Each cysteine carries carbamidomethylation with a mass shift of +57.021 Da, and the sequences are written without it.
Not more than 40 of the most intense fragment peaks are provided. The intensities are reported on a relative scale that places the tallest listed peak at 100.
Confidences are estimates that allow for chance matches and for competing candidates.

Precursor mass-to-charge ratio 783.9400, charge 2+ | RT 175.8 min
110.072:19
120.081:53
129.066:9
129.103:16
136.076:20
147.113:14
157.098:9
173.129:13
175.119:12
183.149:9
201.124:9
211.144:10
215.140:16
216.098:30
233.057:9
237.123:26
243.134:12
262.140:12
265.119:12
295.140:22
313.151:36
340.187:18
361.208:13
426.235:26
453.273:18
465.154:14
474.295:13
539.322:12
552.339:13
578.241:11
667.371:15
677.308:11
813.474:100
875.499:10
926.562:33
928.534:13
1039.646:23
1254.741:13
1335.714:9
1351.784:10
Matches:
#1 TNPSQLLPLELVDK, probability 99%
Precursor mass error: -0.7 ppm; Matched intensity: 65%; Bond coverage: 9 of 13; Protein: U6 snRNA-associated Sm-like protein LSm5 (LSM5, Q9Y4Y9); Position in protein: 7-20; Species: Homo sapiens; Measured neutral mass: 1565.865 Da; Order not shown by the fragments: T1-N2, S4-Q5, P8-E10
Ion assignments:
129.103 → y1-H2O
147.113 → y1
183.149 → internal LP-CO
211.144 → internal LP
215.140 → internal LE-CO
216.098 → b2
243.134 → internal LE
262.140 → y2
295.140 → b3-H2O
313.151 → b3
340.187 → internal PLE
361.208 → y3
426.235 → internal PSQL
453.273 → internal LPLE
474.295 → y4
539.322 → internal PSQLL
552.339 → internal PLELV
667.371 → internal PLELVD
813.474 → y7
926.562 → y8
1039.646 → y9
1254.741 → y11
1351.784 → y12

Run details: The biological source of the sample is Homo sapiens. Experimental condition: material: colon mucosa biopsy (sigmoid); clinical group: ulcerative colitis (non-inflamed tissue); method: nanoLC C18, Q Exactive Plus, positive DDA, label-free. The fragments were produced by HCD.